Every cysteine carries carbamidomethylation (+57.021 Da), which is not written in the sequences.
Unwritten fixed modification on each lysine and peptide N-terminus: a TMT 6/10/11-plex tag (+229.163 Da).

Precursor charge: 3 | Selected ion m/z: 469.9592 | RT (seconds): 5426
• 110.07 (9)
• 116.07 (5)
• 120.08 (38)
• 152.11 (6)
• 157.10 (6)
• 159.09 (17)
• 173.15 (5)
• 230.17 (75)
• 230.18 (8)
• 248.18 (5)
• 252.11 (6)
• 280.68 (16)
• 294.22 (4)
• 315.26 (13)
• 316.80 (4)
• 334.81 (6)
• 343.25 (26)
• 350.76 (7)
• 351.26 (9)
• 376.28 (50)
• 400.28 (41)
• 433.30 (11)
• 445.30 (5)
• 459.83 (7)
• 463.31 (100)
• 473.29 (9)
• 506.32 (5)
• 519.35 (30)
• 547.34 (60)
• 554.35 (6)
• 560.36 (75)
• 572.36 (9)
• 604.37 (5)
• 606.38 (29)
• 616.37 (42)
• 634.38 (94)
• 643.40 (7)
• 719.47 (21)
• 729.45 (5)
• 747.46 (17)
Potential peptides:
  LGFSLTPSK, very strong
Mods: only the fixed ones; Calculated monoisotopic mass: 1406.8539 Da; Precursor mass error: +1.3 ppm; Source protein: Coilin (COIL, P38432); Location: 298-306; Residues whose order the peaks leave open: none
Interpreted peaks:
y2: 463.31
b4: 634.38
intact tag: 230.17
y3: 560.36
b3: 547.34
y1: 376.28
b4-H2O: 616.37
b2: 400.28
imm. F: 120.08
a3: 519.35
a4: 606.38
b1: 343.25
a5: 719.47
b5: 747.46
y3 2+: 280.68
a1: 315.26
y4-H2O: 643.40
y2-H2O: 445.30
b5-H2O: 729.45

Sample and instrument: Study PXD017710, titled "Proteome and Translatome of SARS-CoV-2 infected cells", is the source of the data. The biological material was derived from Homo sapiens. The sample: run type: fraction series; material: cells; fraction: 8. Digested with trypsin. The fragmentation method was HCD, and the measurements were made on Q Exactive HF.